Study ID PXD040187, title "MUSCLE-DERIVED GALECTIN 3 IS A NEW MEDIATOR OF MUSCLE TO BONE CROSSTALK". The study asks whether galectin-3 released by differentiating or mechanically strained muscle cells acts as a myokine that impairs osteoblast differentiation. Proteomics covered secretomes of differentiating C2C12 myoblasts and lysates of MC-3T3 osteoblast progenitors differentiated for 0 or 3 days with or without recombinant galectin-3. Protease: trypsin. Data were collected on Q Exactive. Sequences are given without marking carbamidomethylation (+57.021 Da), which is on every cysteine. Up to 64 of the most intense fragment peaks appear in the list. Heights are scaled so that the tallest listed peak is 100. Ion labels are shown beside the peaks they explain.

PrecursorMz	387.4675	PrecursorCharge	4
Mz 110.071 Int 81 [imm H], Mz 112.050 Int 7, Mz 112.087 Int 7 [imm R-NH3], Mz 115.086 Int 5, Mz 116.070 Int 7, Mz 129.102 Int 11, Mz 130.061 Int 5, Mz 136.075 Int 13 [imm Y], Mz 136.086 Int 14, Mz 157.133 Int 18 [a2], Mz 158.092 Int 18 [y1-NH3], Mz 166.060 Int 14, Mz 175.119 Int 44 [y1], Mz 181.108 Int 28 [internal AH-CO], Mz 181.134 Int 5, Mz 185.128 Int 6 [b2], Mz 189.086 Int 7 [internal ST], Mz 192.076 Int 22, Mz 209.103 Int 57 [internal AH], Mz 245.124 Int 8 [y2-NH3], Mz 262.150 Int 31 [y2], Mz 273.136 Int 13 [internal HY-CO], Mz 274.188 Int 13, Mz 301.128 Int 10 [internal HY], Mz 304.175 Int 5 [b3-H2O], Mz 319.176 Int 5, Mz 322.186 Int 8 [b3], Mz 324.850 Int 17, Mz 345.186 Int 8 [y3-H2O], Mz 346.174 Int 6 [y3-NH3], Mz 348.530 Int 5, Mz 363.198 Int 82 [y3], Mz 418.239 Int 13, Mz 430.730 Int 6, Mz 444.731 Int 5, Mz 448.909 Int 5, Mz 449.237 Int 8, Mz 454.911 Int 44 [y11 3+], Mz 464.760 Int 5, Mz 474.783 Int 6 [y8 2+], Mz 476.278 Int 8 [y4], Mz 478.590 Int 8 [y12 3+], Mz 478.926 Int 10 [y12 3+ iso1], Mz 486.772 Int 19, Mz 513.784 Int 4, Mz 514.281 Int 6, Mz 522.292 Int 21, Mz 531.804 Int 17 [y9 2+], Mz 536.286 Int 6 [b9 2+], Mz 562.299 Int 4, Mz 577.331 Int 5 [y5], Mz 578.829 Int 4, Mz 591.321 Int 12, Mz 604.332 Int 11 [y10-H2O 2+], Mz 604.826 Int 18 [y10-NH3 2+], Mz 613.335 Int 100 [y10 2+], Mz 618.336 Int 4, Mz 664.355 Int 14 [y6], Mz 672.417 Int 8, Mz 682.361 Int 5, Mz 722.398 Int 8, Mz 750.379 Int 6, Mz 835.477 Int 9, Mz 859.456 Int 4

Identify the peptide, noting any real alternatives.
* LAHYNKRSTITSR	99%

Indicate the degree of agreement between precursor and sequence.
Expected m/z 387.4667; deviation +2.1 ppm.